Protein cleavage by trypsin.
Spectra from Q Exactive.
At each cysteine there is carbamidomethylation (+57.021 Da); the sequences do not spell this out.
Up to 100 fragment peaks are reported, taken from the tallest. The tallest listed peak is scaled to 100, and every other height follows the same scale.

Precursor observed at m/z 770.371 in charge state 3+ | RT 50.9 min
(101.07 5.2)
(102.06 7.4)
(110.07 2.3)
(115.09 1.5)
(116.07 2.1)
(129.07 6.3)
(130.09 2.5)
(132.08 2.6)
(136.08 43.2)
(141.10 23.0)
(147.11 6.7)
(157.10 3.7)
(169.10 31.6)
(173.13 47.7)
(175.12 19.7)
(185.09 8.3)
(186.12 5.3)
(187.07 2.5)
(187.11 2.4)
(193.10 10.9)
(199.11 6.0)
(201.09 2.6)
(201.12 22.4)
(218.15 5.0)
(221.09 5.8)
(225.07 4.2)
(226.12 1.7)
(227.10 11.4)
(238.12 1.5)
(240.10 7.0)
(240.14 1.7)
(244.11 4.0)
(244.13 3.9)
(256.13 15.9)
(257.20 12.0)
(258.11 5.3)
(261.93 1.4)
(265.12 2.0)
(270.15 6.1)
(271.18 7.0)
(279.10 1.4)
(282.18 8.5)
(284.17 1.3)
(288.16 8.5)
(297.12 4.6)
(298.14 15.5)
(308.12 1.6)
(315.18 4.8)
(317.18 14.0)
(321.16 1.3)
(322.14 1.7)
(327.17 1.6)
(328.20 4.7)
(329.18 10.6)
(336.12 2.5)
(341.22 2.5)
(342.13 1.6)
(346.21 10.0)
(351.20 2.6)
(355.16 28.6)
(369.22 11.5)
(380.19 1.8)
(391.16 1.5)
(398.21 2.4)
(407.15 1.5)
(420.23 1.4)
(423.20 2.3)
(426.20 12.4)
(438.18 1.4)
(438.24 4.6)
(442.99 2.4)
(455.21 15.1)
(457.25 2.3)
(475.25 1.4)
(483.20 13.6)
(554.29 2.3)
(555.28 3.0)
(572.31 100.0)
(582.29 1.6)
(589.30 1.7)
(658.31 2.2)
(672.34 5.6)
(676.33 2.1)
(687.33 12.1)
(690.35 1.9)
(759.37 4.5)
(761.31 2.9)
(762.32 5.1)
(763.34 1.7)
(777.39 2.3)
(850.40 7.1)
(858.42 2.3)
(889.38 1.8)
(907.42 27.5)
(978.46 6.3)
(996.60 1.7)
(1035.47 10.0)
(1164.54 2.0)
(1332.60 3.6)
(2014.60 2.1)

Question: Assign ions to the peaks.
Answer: {"Imm-Q": 101.07, "Imm-E": 102.06, "internal GA": 129.07, "y1-17": 130.09, "Imm-Y": 136.08, "internal PA-28": 141.10, "y1": 147.11, "internal SP-28": 157.10, "internal PA": 169.10, "a2": 173.13, "internal SP": 185.09, "internal EG": 187.07, "internal GY-28": 193.10, "internal TP": 199.11, "internal AE": 201.09, "b2": 201.12, "y2": 218.15, "internal GY": 221.09, "internal PE": 227.10, "internal SPA-18": 238.12, "internal EQ-18": 240.10, "internal SPA": 256.13, "internal EQ": 258.11, "internal YT": 265.12, "b3-18": 270.15, "internal YD": 279.10, "internal PAL": 282.18, "b3": 288.16, "internal PAE": 298.14, "internal SGY": 308.12, "internal GYT": 322.14, "y3-18": 328.20, "y3-17": 329.18, "internal GYD": 336.12, "internal DPE": 342.13, "y3": 346.21, "internal PEQ": 355.16, "internal ISPA": 369.22, "internal PEQA": 426.20, "b5-18": 438.24, "y4-18": 457.25, "y4": 475.25, "y5-18": 554.29, "y5-17": 555.28, "y5": 572.31, "internal PALSGY": 589.30, "y6": 687.33, "y7": 850.40, "y8": 907.42, "y9": 978.46, "y10": 1035.47, "y13": 1332.60}

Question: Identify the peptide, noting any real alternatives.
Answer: SISPALSGYTPAEGAGYDPEQAK [0.99]